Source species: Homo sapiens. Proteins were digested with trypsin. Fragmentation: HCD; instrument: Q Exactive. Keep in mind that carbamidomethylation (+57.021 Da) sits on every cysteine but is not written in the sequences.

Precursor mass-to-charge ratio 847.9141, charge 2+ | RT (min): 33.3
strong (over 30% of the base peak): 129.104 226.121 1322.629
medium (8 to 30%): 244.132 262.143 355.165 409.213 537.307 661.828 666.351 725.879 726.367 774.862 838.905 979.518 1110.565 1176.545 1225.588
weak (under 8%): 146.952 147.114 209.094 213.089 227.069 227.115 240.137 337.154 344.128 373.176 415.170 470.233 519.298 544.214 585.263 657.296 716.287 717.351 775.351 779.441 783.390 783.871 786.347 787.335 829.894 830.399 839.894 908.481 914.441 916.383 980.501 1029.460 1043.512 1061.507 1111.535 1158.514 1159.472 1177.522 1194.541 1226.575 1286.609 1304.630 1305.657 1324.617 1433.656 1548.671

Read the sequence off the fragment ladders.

The precursor ion at m/z 847.9141 carries charge 2+, so its neutral mass is 1693.814 Da.

y series, read from the C-terminus, starting from water plus a proton (19.018):
y1 147.114: +128.096 = K
y2 262.143: +115.029 = D
y3 409.213: +147.070 = F
y4 537.307: +128.094 = K
y5 666.351: +129.044 = E
y6 779.441: +113.090 = L/I
y7 908.481: +129.040 = E
y8 979.518: +71.037 = A
y9 1110.565: +131.047 = M
y10 1225.588: +115.023 = D
y11 1322.629: +97.041 = P
Final y -> MH+: 372.19 = an unassigned stretch

b series, N-terminal end first, starting from the mass of a proton (1.007):
b? 373.176: +372.169 = maybe W + W
b? 470.233: +97.057 = P
b? 585.263: +115.030 = D
b? 716.287: +131.024 = M
b? 787.335: +71.048 = A
b? 916.383: +129.048 = E
b? 1029.460: +113.077 = L/I
b? 1158.514: +129.054 = E
b? 1286.609: +128.095 = K
From the last b ion up to MH+ less water: 390.20 = an unassigned stretch

That gives {372.169}PDMAELEKFDK; these steps do not settle the rest. Any L could be I.

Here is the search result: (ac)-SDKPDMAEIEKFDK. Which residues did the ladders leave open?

372.169 Da is (ac)-SDK, whose residues add up to 372.164.
Total: 1693.787 Da calculated, 1693.814 Da from the precursor.

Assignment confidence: almost certain, 99%
Labelled peaks:
m/z 129.104: y1-18
m/z 1322.629: y11
m/z 244.132: y2-18
m/z 725.879: y12^2
m/z 409.213: y3
m/z 838.905: prec-18^2
m/z 1110.565: y9
m/z 774.862: b13^2
m/z 537.307: y4
m/z 979.518: y8
m/z 262.143: y2
m/z 355.165: b3-18
m/z 666.351: y5
m/z 661.828: y11^2
m/z 1225.588: y10
m/z 779.441: y6
m/z 544.214: PDMAE internal
m/z 147.114: y1
m/z 585.263: b5
m/z 1158.514: b10
m/z 1304.630: y11-18
m/z 908.481: y7
m/z 373.176: b3
m/z 717.351: y12-17^2
m/z 1286.609: b11
m/z 657.296: PDMAEI internal
m/z 1029.460: b9
m/z 916.383: b8
m/z 787.335: b7
m/z 783.390: y13^2
m/z 470.233: b4
m/z 415.170: PDMA internal
m/z 227.069: b2-18
m/z 213.089: PD internal
m/z 716.287: b6
m/z 1433.656: b12
m/z 519.298: y4-18